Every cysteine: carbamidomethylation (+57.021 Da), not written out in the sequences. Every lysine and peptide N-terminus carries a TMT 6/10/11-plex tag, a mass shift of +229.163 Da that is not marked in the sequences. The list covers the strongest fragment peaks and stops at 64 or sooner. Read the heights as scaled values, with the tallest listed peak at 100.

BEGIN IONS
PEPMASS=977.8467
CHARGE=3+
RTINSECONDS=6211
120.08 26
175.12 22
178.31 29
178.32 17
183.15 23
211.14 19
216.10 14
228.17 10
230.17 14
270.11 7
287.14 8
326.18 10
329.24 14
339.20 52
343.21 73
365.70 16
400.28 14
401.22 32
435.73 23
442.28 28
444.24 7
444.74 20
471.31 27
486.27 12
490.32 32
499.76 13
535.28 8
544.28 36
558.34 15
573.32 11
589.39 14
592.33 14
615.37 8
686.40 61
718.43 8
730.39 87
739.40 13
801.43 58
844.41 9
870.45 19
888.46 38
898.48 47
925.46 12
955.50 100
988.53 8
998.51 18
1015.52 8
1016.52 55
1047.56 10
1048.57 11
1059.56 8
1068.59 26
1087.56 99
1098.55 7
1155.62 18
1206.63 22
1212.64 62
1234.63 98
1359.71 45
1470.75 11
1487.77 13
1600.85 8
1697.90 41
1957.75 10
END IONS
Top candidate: VAASGDASQAFPLQFGSLGPDLMVPAR
Confidence: 0.99
Chemical formula: C128[13C]4H208N33[15N]O39S; Share of listed intensity explained: 81%; Bond coverage: 25 of 26; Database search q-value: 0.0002; Neutral mass: 2930.518 Da; Stretches of unproven order: P25-A26
Fragment ions: 120.08 -> F immonium, 175.12 -> y1, 183.15 -> PL-CO internal, 211.14 -> PL internal, 216.10 -> SQ internal, 230.17 -> tag ion, 270.11 -> GPD internal, 287.14 -> ASQ internal, 326.18 -> y3-NH3, 329.24 -> b1, 339.20 -> PLQ internal, 343.21 -> y3, 400.28 -> b2, 401.22 -> y7++, 442.28 -> y4, 471.31 -> b3, 486.27 -> FPLQ internal, 558.34 -> b4, 573.32 -> y5, 615.37 -> b5, 686.40 -> y6, 730.39 -> b6, 801.43 -> b7, 870.45 -> b8-H2O, 888.46 -> b8, 898.48 -> y8, 955.50 -> y9, 988.53 -> a9, 998.51 -> b9-H2O, 1016.52 -> b9, 1059.56 -> a10, 1068.59 -> y10, 1087.56 -> b10, 1155.62 -> y11, 1206.63 -> a11, 1212.64 -> y12, 1234.63 -> b11, 1359.71 -> y13, 1470.75 -> y14-NH3, 1487.77 -> y14, 1600.85 -> y15, 1697.90 -> y16

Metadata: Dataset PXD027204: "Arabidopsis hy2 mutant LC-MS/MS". Sample origin: Arabidopsis thaliana. The study asks how the phytochromobilin synthase gene HY2 takes part in the salt stress response of Arabidopsis. Seedlings of wild type (Col-4) and the hy2 mutant were treated with 200 mM NaCl or water (mock) for 5 h. Proteins were compared by TMT6-labelled quantitative proteomics with peptide pre-fractionation. The sample: strain: Col-4; material: seedlings; genotype: wild type; medium: half-strength Murashige and Skoog, 1% sucrose, agar; fraction: 5. Digestion: trypsin. Mass spectrometer Orbitrap Fusion Lumos, fragmentation HCD.